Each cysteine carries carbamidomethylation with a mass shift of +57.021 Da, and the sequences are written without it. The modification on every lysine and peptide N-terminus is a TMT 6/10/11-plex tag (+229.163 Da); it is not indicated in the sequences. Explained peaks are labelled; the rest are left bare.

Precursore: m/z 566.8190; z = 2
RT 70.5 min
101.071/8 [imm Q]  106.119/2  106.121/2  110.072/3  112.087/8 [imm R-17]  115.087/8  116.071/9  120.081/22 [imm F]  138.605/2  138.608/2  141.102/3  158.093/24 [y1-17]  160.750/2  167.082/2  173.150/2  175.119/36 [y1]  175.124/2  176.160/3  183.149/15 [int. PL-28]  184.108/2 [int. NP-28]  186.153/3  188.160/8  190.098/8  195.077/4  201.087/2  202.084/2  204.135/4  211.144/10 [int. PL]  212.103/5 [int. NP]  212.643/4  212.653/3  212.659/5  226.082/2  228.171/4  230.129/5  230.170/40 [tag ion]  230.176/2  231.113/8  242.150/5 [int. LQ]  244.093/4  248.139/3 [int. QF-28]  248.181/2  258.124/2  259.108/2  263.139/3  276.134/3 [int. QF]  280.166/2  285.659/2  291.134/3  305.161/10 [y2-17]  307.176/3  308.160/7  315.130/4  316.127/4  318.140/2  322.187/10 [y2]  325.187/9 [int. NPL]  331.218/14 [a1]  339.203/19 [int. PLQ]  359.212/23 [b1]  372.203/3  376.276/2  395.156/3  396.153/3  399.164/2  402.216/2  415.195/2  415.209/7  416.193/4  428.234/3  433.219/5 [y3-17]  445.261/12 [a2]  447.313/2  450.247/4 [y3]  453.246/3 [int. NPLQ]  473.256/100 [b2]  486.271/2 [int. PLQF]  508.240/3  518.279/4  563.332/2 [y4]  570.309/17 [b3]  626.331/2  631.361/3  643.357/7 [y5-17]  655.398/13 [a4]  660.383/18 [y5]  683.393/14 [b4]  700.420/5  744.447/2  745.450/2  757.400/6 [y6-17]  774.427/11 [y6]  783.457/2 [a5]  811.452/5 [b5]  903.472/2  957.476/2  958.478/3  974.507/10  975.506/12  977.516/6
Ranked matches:
* ENPLQFR 0.99
Mods: only the fixed ones; Calculated mass: 1131.6239 Da; Explained intensity: 67%

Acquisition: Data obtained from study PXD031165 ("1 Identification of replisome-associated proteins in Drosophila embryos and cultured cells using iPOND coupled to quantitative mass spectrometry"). The sample originates from Drosophila melanogaster. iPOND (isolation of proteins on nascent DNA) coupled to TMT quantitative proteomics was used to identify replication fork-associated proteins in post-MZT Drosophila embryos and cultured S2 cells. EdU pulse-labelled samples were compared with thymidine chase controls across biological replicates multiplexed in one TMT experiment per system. Conditions of this sample: material: whole embryos; time: 3-5 h after egg laying (post-MZT); extract: iPOND streptavidin pull-down of EdU-labelled nascent chromatin; multiplexed conditions: EdU pulse and thymidine chase replicates. Digestion enzyme: trypsin. Spectra were acquired by HCD fragmentation.